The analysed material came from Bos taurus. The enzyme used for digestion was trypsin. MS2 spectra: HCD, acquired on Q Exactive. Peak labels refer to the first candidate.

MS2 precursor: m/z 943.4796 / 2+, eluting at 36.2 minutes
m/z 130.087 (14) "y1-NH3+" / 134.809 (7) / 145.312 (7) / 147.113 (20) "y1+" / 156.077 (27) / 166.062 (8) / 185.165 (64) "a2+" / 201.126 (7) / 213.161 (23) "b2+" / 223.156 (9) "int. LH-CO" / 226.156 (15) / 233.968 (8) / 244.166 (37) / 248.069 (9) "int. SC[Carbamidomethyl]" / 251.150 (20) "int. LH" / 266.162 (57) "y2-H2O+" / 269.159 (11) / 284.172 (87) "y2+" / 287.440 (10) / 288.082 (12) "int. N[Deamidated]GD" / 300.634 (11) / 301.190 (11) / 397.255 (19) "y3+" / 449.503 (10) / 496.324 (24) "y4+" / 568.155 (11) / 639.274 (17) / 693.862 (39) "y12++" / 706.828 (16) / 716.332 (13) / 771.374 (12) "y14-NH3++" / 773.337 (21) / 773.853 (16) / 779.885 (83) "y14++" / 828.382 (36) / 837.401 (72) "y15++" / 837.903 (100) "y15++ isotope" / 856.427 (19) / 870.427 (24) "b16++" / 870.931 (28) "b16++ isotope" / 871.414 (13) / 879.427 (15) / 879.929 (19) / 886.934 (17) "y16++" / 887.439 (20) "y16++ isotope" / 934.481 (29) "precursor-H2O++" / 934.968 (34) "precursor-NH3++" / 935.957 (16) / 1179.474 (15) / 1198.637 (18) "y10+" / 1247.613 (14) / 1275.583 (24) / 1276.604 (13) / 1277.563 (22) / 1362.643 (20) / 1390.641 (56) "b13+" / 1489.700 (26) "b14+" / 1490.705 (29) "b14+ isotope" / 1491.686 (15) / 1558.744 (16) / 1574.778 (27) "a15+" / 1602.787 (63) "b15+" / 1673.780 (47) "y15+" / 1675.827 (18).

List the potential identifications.
LVN[Deamidated]GDTSC[Carbamidomethyl]SGRLEVLHK
ID confidence: firm, 99%

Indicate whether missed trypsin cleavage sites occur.
1 missed: after R11.

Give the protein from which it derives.
CD5 molecule like (CD5L, A6QNW7), residues 345 to 361.